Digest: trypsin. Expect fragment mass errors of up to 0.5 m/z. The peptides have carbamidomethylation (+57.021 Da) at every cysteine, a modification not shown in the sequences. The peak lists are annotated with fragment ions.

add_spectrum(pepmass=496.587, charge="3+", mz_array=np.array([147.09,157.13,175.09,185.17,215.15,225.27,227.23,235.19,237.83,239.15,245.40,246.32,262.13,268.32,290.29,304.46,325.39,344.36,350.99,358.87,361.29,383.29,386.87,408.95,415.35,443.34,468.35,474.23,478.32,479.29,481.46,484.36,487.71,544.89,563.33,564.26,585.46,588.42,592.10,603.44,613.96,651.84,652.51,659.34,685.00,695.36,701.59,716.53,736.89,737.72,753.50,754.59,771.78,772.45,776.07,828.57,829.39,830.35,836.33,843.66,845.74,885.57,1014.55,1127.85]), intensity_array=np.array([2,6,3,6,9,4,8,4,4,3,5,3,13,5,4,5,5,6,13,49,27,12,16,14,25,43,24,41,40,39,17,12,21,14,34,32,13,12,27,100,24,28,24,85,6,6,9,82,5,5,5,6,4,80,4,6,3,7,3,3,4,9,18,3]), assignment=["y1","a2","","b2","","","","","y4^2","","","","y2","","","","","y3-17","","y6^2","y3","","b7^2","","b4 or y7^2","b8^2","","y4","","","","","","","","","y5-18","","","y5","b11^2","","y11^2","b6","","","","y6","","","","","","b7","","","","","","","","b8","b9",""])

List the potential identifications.
1. ALDDDEIIELVDK - 99%

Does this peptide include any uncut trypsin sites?
No, none.

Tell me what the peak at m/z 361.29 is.
Assignment for m/z 361.29: y3, i.e. the last 3 residues (VDK), charge 1+.

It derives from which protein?
Peptide methionine sulfoxide reductase MsrB (msrB, A6QGX4), residues 67 to 79.